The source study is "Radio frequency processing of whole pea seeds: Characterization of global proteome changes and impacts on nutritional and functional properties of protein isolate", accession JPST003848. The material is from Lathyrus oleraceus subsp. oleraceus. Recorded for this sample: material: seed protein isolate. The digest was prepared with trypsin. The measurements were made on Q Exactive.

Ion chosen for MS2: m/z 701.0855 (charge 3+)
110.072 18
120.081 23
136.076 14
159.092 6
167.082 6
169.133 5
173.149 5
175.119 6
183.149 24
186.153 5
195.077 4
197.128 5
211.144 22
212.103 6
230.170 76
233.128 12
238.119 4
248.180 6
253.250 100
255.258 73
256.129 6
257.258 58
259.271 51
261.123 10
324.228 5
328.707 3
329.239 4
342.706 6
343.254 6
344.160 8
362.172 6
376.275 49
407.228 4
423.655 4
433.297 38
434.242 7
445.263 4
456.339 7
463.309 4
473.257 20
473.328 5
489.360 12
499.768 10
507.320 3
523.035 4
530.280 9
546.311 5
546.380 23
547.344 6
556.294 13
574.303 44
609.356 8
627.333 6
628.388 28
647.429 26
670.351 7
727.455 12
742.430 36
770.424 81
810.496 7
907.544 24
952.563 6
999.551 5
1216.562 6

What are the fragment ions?
376.275 y1 +K[TMT6plex] | 433.297 y2 +G | 546.380 y3 +L | 647.429 y4 +T | 810.496 y5 +Y | 907.544 y6 +P | 473.257 b3 +[TMT6plex]-GGE | 574.303 b4 +T | 770.424 b6 +PV | 556.294 b4-H2O | 445.263 a3 | 546.311 a4 | 742.430 a6 | 324.228 int. PLL | 344.160 int. TPY-H2O | 362.172 int. TPY | 136.076 imm. Y | 230.170 whole tag

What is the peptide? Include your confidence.
[TMT6plex]-GGETPVPLLTPYTLGK[TMT6plex] [99%]

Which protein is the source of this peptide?
12-oxophytodienoate reductase 1 (KIW84_060012, A0A9D4VYV4, Pisum sativum), residues 4 to 19.

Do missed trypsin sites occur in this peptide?
It has none.